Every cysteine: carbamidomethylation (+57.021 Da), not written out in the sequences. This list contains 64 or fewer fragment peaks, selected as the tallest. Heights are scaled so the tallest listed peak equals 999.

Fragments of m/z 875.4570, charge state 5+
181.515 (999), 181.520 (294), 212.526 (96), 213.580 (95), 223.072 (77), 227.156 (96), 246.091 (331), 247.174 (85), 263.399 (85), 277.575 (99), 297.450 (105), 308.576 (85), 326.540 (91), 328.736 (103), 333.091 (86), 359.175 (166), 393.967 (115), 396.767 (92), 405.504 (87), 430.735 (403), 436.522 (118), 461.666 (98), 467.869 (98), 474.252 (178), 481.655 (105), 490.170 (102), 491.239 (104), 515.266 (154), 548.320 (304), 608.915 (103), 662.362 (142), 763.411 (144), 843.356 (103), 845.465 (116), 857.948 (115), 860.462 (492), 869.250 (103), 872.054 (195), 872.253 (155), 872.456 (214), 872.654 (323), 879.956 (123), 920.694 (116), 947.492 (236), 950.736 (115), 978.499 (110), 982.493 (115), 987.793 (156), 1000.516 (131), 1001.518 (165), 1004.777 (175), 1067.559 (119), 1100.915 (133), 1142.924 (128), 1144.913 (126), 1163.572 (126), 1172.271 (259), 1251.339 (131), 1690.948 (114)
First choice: MNIGVSVIKPNDLEALQEALDKHSVTLFFSESPTNPYLR
Assignment confidence: 60%
Other candidates: nothing close
Marked peaks: 246.091 -> b2, 359.175 -> b3, 430.735 -> y7²⁺, 474.252 -> y8²⁺, 515.266 -> b5, 548.320 -> y4, 662.362 -> y5, 763.411 -> y6, 860.462 -> y7, 872.054 -> p-NH3⁵⁺, 872.253 -> p-NH3⁵⁺ isotope, 872.456 -> p-NH3⁵⁺ 2nd isotope, 872.654 -> p-NH3⁵⁺ 3rd isotope, 947.492 -> y8, 1142.924 -> b31³⁺, 1163.572 -> y10

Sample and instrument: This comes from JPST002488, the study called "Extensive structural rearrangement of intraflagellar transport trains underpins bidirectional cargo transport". Source species: Chlamydomonas reinhardtii. The study determines the structure of retrograde intraflagellar transport trains in Chlamydomonas cilia using cryo-electron tomography and in situ cross-linking mass spectrometry. Cilia from a temperature-sensitive dynein-2 mutant, shifted to the restrictive temperature to enrich retrograde trains, were cross-linked with DSSO during deciliation. Size-exclusion fractions of the digest were analysed by LC-MS in two independent preparations. Deciliated cilia cross-linked in situ with 1 mM DSSO, acetone precipitated, reduced, alkylated, digested with trypsin/LysC, C18 desalted, fractionated by Superdex 30 size exclusion chromatography; Orbitrap Eclipse LC-MS with FAIMS at several compensation voltages. Sample conditions: strain: CC-4422 (dhc1b-3, mt+); genotype: dhc1b-3 temperature-sensitive dynein-2 heavy chain mutant; material: cilia; treatment: 34 °C for 10 hours, in situ DSSO cross-linking; medium: Tris-acetate-phosphate (TAP); extract: DSSO cross-linked peptides, size exclusion chromatography fraction; fraction: SEC B2. Cleavage enzyme: trypsin. Acquisition was done on Orbitrap Eclipse.